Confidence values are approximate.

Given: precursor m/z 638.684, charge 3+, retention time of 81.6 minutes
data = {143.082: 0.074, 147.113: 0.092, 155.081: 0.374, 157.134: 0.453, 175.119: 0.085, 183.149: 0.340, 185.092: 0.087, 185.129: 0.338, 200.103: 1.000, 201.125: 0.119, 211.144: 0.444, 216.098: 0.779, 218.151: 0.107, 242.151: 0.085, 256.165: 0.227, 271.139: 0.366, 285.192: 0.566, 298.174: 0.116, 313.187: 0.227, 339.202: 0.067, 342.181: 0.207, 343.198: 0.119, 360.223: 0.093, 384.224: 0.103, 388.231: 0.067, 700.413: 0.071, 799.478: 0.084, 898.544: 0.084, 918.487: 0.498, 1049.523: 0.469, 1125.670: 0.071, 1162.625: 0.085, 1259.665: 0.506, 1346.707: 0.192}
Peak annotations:
147.113  y1
218.151  y2
360.223  y4
918.487  y9
1049.523  y10
1162.625  y11
1259.665  y12
1346.707  y13
200.103  b3
313.187  b4
384.224  b5
201.125  y2-NH3
343.198  y4-NH3
285.192  a4
143.082  int AA
157.134  int AI-CO
183.149  int PI-CO
185.092  int SP
185.129  int AI
211.144  int PI
242.151  int GAI
256.165  int AIA
298.174  int LSP
Potential peptides:
1. AGAIAALSPIMSEVKDAAAK: 0.99
Chemical formula: C83H144N22O27S | Calculated monoisotopic mass: 1913.0292 Da | Share of listed intensity explained: 74% | Source protein: Phosphoribosylformylglycinamidine synthase subunit PurQ (purQ, A0A4Y4B8N4) | Precursor neutral mass: 1913.030 Da
Probable co-eluting peptide: TNIPLIHQVVVAQLAAAR, charge 3, m/z 638.71; its peaks: y1 175.119, b2 216.098, y4 388.231, y7 700.413, y8 799.478, y9 898.544, y11 1125.670

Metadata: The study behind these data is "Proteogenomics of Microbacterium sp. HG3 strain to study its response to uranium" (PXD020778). This sample is of Microbacterium sp. origin. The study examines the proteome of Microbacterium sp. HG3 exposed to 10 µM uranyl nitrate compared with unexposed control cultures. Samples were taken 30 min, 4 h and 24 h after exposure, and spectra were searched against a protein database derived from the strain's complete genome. Proteins were separated by SDS-PAGE, gel bands were excised and digested with trypsin, and peptides were analysed by nanoLC-MS/MS with a 180-min gradient on a Q Exactive HF. Sample details: strain: HG3. For digestion, trypsin was used. MS instrument: Q Exactive HF.